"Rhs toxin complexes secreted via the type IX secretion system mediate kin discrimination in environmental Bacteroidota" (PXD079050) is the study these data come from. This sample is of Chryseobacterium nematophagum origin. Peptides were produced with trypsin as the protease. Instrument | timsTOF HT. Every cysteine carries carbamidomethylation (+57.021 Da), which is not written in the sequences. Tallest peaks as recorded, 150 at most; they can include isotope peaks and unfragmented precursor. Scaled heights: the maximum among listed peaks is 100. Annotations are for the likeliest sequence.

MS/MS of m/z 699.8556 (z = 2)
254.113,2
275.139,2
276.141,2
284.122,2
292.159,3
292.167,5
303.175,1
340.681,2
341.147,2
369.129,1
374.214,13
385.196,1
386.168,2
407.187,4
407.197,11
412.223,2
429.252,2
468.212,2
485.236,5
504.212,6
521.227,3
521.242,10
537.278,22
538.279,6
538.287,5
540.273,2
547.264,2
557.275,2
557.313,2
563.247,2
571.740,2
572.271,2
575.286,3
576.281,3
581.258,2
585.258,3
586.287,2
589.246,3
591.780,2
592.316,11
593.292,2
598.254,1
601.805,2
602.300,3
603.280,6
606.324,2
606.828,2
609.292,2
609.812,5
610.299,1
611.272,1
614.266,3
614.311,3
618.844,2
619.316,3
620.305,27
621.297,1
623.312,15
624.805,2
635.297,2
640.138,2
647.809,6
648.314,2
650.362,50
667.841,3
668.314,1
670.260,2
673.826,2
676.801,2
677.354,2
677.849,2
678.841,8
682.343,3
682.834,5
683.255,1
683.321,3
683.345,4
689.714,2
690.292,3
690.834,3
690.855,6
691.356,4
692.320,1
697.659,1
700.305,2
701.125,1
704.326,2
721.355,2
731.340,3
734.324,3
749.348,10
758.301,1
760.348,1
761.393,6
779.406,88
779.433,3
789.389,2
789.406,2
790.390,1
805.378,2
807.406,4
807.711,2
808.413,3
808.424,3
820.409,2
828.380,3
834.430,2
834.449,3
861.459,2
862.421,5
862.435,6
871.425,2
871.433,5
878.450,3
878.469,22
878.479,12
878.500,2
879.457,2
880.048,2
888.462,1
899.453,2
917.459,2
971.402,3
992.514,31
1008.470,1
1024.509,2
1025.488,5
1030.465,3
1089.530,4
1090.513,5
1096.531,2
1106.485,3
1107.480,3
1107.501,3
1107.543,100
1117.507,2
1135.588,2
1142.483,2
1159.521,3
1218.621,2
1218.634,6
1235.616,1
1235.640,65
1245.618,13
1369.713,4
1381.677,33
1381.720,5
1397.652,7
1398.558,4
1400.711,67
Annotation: 303.175 y2+, 374.214 y3+, 537.278 y4+, 650.362 y5+, 779.406 y6+, 878.469 y7+, 992.514 y8+, 1107.543 y9+, 1235.640 y10+, 292.167 b2+, 407.197 b3+, 521.242 b4+, 620.305 b5+, 749.348 b6+, 862.435 b7+, 1025.488 b8+, 1096.531 b9+, 761.393 y6-H2O+, 1089.530 y9-H2O+, 1090.513 y9-NH3+, 1218.621 y10-NH3+, 609.812 y10-NH3++, 275.139 b2-NH3+, 504.212 b4-NH3+, 602.300 b5-H2O+, 603.280 b5-NH3+, 731.340 b6-H2O+, 1008.470 b8-NH3+, 721.355 a6+, 690.855 precursor-H2O++, 538.279 y4+ isotope, 691.356 precursor-H2O++ isotope
Plausible peptides:
- YKDNVELYAQR (confident)
Precursor mass error: +1.9 ppm | Stretches of unproven order: Q10-R11